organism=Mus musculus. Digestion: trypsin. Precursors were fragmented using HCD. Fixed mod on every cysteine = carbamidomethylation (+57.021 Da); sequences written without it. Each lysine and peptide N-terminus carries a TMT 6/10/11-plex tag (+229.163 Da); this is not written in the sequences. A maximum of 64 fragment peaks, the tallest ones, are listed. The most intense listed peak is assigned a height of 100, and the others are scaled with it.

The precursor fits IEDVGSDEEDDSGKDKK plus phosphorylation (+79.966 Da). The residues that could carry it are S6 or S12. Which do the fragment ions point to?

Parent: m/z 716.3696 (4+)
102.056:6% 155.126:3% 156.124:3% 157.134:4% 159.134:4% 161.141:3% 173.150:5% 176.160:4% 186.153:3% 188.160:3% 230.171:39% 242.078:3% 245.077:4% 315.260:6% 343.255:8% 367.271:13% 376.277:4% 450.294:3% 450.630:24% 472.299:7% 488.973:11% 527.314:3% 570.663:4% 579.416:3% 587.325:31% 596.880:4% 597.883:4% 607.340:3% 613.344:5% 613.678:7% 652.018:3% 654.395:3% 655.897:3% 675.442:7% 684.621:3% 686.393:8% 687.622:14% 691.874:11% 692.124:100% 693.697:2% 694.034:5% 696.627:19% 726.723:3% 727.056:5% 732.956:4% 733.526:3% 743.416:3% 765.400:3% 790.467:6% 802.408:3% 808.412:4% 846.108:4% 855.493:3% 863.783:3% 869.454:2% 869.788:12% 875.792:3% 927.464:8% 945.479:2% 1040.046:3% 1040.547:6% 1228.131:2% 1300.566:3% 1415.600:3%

Modified at S6: IEDVGS(ph)DEEDDSGKDKK. A modification at S6 accounts for y6³⁺ at 450.630, y7³⁺ at 488.973 and y6²⁺ at 675.442, whereas one at S12 does not.

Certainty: very strong
Peaks accounted for:
102.056 imm. E
230.171 whole tag
315.260 a1
343.255 b1
367.271 y2²⁺
376.277 y1
450.630 y6³⁺
472.299 b2
488.973 y7³⁺
527.314 y8³⁺
587.325 b3
613.344 y10³⁺
613.678 y10³⁺ 13C
675.442 y6²⁺
686.393 b4
691.874 precursor-H3PO4⁴⁺
732.956 y7²⁺
743.416 b5
790.467 y8²⁺
927.464 b7-H3PO4
1040.046 y13-H3PO4²⁺
1040.547 y13-H3PO4²⁺ 13C
1300.566 b10-H3PO4
1415.600 b11-H3PO4